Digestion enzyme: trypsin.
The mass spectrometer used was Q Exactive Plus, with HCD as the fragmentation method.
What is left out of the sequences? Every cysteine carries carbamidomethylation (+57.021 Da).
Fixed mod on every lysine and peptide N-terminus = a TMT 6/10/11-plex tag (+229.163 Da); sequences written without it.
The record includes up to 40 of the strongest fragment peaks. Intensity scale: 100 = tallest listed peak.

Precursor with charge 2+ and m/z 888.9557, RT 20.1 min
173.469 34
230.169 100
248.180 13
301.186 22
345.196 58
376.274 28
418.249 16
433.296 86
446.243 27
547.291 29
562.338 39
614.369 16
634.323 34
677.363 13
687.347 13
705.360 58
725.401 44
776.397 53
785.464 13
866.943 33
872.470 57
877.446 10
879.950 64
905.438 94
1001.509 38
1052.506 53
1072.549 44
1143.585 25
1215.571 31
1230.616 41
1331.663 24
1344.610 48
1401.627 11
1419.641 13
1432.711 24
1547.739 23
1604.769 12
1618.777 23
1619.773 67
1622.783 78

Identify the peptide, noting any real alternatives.
DTTSAAEFYEGK, 99%

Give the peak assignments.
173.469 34 ?
230.169 100 intact tag
248.180 13 ?
301.186 22 ?
345.196 58 b1
376.274 28 y1
418.249 16 a2
433.296 86 y2
446.243 27 b2
547.291 29 b3
562.338 39 y3
614.369 16 ?
634.323 34 b4
677.363 13 a5
687.347 13 b5-H2O
705.360 58 b5
725.401 44 y4
776.397 53 b6
785.464 13 ?
866.943 33 ?
872.470 57 y5
877.446 10 a7
879.950 64 p-H2O²⁺
905.438 94 b7
1001.509 38 y6
1052.506 53 b8
1072.549 44 y7
1143.585 25 y8
1215.571 31 b9
1230.616 41 y9
1331.663 24 y10
1344.610 48 b10
1401.627 11 b11
1419.641 13 ?
1432.711 24 y11
1547.739 23 ?
1604.769 12 ?
1618.777 23 ?
1619.773 67 ?
1622.783 78 ?